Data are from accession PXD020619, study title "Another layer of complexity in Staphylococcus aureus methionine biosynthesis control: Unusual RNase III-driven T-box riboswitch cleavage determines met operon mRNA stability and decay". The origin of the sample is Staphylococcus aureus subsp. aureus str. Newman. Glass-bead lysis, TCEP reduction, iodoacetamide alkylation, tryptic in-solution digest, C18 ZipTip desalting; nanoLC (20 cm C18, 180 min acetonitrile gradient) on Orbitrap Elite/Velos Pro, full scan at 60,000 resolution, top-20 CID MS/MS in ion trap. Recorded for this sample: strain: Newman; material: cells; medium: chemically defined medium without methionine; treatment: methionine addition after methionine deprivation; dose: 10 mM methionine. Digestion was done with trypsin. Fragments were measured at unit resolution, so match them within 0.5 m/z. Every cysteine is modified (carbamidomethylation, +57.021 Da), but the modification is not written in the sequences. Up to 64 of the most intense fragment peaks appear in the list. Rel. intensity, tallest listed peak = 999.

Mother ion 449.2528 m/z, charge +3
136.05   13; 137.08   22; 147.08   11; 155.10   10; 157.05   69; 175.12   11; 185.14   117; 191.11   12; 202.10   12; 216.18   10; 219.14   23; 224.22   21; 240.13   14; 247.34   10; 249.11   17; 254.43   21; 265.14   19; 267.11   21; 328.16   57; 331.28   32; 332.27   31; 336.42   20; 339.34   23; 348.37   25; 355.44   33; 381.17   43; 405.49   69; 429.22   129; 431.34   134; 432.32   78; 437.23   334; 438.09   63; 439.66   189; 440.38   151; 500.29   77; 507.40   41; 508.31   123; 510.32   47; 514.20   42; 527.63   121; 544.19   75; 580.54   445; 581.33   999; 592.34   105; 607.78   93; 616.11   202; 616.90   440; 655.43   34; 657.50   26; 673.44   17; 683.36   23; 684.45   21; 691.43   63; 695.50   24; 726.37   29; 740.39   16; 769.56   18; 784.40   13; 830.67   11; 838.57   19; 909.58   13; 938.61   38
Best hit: LASK(+8)PDAFAPNAK(+8) [0.99]
Chemical formula: C48[13C]12H96N12[15N]4O18
Monoisotopic mass: 1344.7372 Da
Mass error: -0.5 ppm
Bonds covered: 7 of 12
Protein: Acetolactate synthase (ilvB, A0A0H3K9N7)
Location: 315-327
Neutral mass: 1344.737 Da
Explained peaks:
136.05   13 "?"; 137.08   22 "?"; 147.08   11 "?"; 155.10   10 "?"; 157.05   69 "a2"; 175.12   11 "?"; 185.14   117 "b2"; 191.11   12 "?"; 202.10   12 "?"; 216.18   10 "?"; 219.14   23 "y4++"; 224.22   21 "?"; 240.13   14 "?"; 247.34   10 "?"; 249.11   17 "?"; 254.43   21 "?"; 265.14   19 "?"; 267.11   21 "?"; 328.16   57 "y6++"; 331.28   32 "?"; 332.27   31 "?"; 336.42   20 "?"; 339.34   23 "?"; 348.37   25 "?"; 355.44   33 "?"; 381.17   43 "?"; 405.49   69 "?"; 429.22   129 "?"; 431.34   134 "?"; 432.32   78 "?"; 437.23   334 "y4"; 438.09   63 "y4 13C"; 439.66   189 "?"; 440.38   151 "?"; 500.29   77 "?"; 507.40   41 "?"; 508.31   123 "y5"; 510.32   47 "?"; 514.20   42 "?"; 527.63   121 "?"; 544.19   75 "?"; 580.54   445 "?"; 581.33   999 "y11++"; 592.34   105 "a6"; 607.78   93 "y12-H2O++"; 616.11   202 "?"; 616.90   440 "y12++"; 655.43   34 "y6"; 657.50   26 "?"; 673.44   17 "?"; 683.36   23 "?"; 684.45   21 "?"; 691.43   63 "b7"; 695.50   24 "?"; 726.37   29 "y7"; 740.39   16 "?"; 769.56   18 "?"; 784.40   13 "?"; 830.67   11 "?"; 838.57   19 "?"; 909.58   13 "?"; 938.61   38 "y9"